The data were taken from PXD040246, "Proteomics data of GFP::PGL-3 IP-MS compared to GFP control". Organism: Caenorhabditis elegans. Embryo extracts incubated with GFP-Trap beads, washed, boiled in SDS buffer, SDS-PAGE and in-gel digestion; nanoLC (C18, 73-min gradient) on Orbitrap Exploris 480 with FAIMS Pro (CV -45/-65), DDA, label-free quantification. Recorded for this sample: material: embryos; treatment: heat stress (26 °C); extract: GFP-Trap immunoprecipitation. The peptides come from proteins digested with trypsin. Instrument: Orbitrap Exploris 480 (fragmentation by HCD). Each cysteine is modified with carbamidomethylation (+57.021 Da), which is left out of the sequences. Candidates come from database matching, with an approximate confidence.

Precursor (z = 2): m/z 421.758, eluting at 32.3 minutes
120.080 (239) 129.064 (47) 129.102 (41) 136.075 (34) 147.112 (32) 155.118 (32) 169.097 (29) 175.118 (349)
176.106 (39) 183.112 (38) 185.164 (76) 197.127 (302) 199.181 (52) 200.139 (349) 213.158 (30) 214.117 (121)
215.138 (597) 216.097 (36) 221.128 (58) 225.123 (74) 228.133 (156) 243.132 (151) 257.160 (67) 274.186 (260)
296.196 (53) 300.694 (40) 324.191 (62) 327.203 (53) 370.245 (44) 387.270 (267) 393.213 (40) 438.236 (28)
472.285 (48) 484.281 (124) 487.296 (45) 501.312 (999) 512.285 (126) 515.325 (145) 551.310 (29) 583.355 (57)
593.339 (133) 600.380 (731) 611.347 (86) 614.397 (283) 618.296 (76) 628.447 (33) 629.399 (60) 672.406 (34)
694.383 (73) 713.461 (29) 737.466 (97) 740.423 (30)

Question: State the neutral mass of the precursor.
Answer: Neutral mass: 841.501 Da; formula: (m/z − 1.00728) × 2.

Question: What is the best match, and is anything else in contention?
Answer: ELVNIVR - high, 99%

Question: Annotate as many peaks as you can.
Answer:
175.118 y1
185.164 int. LV-28
200.139 int. NI-28
213.158 int. LV
214.117 int. VN
215.138 a2
225.123 b2-18
228.133 int. NI
243.132 b2
257.160 y2-17
274.186 y2
300.694 y5^2
324.191 b3-18
327.203 int. LVN
370.245 y3-17
387.270 y3
438.236 b4-18
484.281 y4-17
501.312 y4
551.310 b5-18
583.355 y5-17
600.380 y5
713.461 y6

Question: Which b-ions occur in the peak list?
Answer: b2.